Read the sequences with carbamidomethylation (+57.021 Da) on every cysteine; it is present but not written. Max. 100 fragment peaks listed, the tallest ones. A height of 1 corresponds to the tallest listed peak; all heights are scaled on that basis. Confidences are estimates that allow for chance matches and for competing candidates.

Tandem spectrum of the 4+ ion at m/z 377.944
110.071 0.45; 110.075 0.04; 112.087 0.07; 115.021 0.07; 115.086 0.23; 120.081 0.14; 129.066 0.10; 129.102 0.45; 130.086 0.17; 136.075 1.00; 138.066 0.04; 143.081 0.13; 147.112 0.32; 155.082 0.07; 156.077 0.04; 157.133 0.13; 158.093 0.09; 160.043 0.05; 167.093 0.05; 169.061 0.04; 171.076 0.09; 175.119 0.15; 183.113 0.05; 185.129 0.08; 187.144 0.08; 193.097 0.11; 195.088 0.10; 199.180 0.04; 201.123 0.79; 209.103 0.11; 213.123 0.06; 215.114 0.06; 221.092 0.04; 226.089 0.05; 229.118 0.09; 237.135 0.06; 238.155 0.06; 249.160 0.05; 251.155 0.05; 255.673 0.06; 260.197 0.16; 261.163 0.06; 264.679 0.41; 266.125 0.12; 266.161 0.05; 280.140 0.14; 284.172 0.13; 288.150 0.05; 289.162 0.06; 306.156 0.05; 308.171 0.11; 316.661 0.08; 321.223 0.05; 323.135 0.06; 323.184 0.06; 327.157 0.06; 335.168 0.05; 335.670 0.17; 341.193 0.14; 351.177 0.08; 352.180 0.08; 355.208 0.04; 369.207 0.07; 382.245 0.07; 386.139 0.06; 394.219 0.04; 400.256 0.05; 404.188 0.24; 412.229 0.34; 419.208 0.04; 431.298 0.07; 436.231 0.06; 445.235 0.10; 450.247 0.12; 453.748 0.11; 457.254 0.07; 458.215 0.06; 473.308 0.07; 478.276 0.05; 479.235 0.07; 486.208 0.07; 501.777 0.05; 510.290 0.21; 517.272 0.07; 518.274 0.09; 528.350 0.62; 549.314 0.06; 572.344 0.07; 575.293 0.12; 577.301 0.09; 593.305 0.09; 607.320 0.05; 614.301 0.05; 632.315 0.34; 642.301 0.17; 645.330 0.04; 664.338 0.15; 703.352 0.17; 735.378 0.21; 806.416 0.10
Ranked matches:
* AAAHVVEGAAGYAGHK, 0.99
Mods: none; Backbone bonds with an ion: 12 of 15; Order not shown by the fragments: A3-H4, E7-G8
Peak identities: 110.07 (immonium H), 115.09 (a2), 129.10 (y1-H2O), 130.09 (y1-NH3), 136.08 (immonium Y), 143.08 (b2), 147.11 (y1), 266.13 (int. AGH), 266.16 (y2-H2O), 280.14 (int. AAH), 284.17 (y2), 288.15 (y5^2+), 308.17 (int. AHV), 316.66 (y6^2+), 323.18 (y3-H2O), 341.19 (y3), 351.18 (b4), 352.18 (y7^2+), 394.22 (y4-H2O), 412.23 (y4), 450.25 (b5), 549.31 (b6), 575.29 (y5), 632.32 (y6), 703.35 (y7), 735.38 (b8), 806.42 (b9)

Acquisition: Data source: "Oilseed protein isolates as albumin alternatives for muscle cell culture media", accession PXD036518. The sample: organism: Glycine max; material: soybean protein isolate; extract: alkaline extraction, acid precipitation, soluble at pH 7.2, ultrafiltration 3 kDa. Proteins were cut into peptides with trypsin. Fragmentation was carried out by HCD, with Orbitrap Exploris 480 as the instrument.